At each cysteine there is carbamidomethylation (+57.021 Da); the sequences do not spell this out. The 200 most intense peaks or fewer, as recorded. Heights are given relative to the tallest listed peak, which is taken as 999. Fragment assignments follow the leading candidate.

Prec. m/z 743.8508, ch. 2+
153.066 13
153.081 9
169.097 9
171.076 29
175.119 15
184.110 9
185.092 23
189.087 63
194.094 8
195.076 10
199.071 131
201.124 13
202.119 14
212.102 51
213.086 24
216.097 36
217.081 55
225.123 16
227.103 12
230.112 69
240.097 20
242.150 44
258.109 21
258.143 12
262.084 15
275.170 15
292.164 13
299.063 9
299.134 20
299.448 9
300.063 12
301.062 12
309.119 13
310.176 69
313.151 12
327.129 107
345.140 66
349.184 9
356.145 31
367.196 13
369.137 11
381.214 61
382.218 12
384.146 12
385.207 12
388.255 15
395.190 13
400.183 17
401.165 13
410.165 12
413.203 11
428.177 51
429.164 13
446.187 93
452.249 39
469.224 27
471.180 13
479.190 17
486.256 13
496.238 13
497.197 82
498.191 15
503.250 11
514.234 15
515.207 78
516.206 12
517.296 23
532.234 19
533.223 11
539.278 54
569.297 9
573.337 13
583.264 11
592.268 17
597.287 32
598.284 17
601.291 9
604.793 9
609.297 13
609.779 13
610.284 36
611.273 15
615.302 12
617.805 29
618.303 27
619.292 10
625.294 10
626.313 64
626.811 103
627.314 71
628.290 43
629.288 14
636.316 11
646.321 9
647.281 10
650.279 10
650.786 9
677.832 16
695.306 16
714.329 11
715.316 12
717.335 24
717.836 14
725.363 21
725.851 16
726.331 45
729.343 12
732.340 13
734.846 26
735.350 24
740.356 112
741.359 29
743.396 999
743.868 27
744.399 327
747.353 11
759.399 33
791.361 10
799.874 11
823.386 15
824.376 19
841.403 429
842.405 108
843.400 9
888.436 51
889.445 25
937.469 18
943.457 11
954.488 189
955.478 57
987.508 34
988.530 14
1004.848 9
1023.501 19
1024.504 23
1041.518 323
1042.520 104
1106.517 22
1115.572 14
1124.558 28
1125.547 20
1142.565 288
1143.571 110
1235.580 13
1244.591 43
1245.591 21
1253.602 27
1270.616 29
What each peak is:
189.087  a2
199.071  b2-18
201.124  internal SI
202.119  internal TQ-28
212.102  internal TQ-18
216.097  internal TN
217.081  b2
230.112  internal TQ
292.164  y2-18
310.176  y2
327.129  b3-18
345.140  b3
381.214  y3
382.218  y3 iso1
428.177  b4-18
429.164  b4-17
446.187  b4
452.249  y4
515.207  b5-18
516.206  b5-18 iso1
533.223  b5
539.278  y5
626.313  y6
626.811  y12-18^2
627.314  y12-18^2 iso1
628.290  b6-18
677.832  y13-17^2
729.343  b7-18
734.846  precursor-18^2
735.350  precursor-18^2 iso1
740.356  y7
741.359  y7 iso1
747.353  b7
823.386  y8-18
824.376  y8-17
841.403  y8
842.405  y8 iso1
954.488  y9
1023.501  y10-18
1024.504  y10-18 iso1
1041.518  y10
1042.520  y10 iso1
1124.558  y11-18
1125.547  y11-17
1142.565  y11
1143.571  y11 iso1
1253.602  y12-17
1270.616  y12
Best hit: DTQTSITNSSAAYK
How sure: 99%
Modified residues: none | Molecular formula: C61H99N17O26 | Monoisotopic mass: 1485.6947 Da | Precursor error: -5.2 ppm | Matched intensity: 52% | Bond coverage: 11 of 13 | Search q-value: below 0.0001 | Precursor neutral mass: 1485.687 Da | Residues the ladder does not order: D1-T2, Y13-K14

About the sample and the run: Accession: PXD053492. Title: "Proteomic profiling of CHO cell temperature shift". The analysed material came from Cricetulus griseus. Recorded for this sample: strain: CHO-K1 (monoclonal antibody producing); material: cells; medium: SFM-II; treatment: 37 °C (no shift). The proteins had been digested by trypsin. Fragment spectra were generated by HCD and measured on Orbitrap Eclipse.